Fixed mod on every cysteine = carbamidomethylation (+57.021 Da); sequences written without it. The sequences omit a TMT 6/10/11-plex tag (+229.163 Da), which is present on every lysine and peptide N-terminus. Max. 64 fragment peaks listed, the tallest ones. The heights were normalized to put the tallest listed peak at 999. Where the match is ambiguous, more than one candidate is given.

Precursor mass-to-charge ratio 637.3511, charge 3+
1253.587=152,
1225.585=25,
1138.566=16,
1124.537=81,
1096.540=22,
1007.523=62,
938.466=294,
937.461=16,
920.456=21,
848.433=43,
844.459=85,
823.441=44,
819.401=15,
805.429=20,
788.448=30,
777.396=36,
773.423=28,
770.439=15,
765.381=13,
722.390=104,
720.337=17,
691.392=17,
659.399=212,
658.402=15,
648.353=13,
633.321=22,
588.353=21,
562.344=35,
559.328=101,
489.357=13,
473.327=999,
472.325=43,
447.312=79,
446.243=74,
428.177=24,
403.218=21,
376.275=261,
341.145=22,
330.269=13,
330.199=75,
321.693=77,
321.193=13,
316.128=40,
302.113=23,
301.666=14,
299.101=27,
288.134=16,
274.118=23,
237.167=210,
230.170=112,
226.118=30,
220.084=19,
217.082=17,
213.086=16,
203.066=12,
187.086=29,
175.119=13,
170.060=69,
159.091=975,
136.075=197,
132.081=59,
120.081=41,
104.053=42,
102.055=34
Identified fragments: y1 +K = 376.275 | y2 +A = 447.312 | y3 +D = 562.344 | y4^2 +P = 330.199 | b4 = 658.402 | b5 +D = 773.423 | b6 +A = 844.459 | b7 +Y = 1007.523 | b8 +M = 1138.566 | y4-18^2 = 321.193 | imm M = 104.053 | imm Y = 136.075 | cleaved tag = 230.170
Possible identities:
* ISDLDAYMLPDAK (prob. 99%)
Mods: only the fixed ones; Calculated monoisotopic mass: 1909.0272 Da; Precursor mass error: +2.2 ppm; Matched intensity: 19%; Bonds covered: 9 of 12; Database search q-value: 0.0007; Precursor neutral mass: 1909.031 Da; Termini: one end was not made by the enzyme

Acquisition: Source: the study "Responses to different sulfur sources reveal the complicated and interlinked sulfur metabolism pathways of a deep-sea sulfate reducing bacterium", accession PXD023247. The biological material was derived from Oceanidesulfovibrio marinus. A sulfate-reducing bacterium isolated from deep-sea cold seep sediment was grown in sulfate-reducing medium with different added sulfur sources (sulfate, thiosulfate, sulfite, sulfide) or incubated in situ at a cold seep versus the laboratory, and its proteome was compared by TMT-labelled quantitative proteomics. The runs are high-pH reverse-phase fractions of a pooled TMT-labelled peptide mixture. The digestion used trypsin. Spectra from Q Exactive Plus, fragmentation method HCD.